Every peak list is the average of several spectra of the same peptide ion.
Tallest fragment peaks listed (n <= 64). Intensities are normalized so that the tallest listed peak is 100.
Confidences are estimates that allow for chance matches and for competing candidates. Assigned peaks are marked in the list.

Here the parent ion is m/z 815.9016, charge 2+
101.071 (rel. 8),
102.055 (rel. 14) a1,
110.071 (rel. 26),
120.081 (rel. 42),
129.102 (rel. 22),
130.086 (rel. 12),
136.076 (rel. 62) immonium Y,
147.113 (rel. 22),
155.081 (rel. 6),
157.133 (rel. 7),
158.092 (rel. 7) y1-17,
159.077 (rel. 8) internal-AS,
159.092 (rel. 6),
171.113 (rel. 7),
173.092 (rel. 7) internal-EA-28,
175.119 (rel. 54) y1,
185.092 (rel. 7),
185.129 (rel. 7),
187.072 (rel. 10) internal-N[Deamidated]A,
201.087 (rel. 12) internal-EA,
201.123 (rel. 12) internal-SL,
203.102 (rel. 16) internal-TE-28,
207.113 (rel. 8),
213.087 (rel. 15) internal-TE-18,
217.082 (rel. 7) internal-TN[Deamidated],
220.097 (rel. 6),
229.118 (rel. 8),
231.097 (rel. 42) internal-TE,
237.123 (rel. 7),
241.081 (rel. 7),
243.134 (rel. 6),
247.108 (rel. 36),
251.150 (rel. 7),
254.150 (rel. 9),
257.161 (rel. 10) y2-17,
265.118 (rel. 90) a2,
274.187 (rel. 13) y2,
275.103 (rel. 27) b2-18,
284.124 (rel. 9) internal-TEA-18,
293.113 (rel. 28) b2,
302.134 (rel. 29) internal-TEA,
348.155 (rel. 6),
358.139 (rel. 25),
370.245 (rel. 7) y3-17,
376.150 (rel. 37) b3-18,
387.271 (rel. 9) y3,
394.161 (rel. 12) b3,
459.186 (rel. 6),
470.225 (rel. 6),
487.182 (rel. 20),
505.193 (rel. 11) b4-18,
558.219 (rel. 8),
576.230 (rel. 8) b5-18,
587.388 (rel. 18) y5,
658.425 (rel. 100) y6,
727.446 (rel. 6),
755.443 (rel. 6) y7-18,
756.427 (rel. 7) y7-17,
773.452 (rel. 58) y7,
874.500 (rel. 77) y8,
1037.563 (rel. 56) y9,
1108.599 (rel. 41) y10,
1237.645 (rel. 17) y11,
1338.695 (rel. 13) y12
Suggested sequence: EYTEAYTN[Deamidated]ASLIVR
P(correct): 99%
Formula: C72H111N17O26
Calculated mass: 1629.7886 Da
Bond coverage: 11 of 13
From protein: Formate dehydrogenase-O major subunit (fdoG, P32176)
Protein's organism: Escherichia coli

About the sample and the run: The sample derives from Escherichia coli. Ions fragmented via HCD.